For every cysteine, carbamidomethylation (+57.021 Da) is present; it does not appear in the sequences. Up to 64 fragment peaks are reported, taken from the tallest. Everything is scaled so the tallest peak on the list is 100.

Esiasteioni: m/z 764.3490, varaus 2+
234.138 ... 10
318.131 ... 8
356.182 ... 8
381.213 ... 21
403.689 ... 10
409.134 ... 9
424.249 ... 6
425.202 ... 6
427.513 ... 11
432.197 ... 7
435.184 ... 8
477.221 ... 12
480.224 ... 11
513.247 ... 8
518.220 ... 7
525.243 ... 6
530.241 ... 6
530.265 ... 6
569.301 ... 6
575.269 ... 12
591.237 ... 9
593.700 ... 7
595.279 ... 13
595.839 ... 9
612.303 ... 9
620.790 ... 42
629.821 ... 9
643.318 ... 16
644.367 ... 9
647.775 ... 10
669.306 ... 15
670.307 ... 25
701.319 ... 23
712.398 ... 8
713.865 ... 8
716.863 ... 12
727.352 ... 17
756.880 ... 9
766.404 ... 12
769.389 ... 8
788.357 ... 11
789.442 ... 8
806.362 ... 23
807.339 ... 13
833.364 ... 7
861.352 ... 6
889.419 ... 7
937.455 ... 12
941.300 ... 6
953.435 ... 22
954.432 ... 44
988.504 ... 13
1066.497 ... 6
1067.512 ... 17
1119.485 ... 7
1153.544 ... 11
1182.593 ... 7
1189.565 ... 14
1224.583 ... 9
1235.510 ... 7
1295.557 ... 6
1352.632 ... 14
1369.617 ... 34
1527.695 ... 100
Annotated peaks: y3 (381.21), y5 (669.31), y6 (806.36), y6(2+) (403.69), y7 (953.44), y7(2+) (477.22), y8 (1066.50), y9 (1153.54), y10(2+) (620.79), y11 (1369.62), b6 (575.27), b11(2+) (647.78), y6-H2O (788.36), y8-NH3(2+) (525.24), p (1527.70), int TES (318.13)
Sequences that fit:
* GTESSIFHCQFSK, 99%
Modifications: only the fixed ones; Theoretical neutral mass: 1526.6824 Da; Mass error: +0.7 ppm; Intensity explained: 40%; Cleavages seen: 9 of 12; Protein: Scavenger receptor class A member 5 (Scara5, Q8K299); Location: 460-472; Neutral mass: 1526.683 Da

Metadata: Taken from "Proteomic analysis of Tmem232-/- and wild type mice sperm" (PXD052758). Sample from Mus musculus. Sample conditions: material: sperm from caudal epididymis; time: 8 weeks old; multiplexed genotypes: Tmem232 knockout and wild type. Proteolytic enzyme: trypsin. Instrument for these spectra: timsTOF Pro. Multiply charged fragments may be listed at their singly charged m/z, since the data were charge-deconvoluted.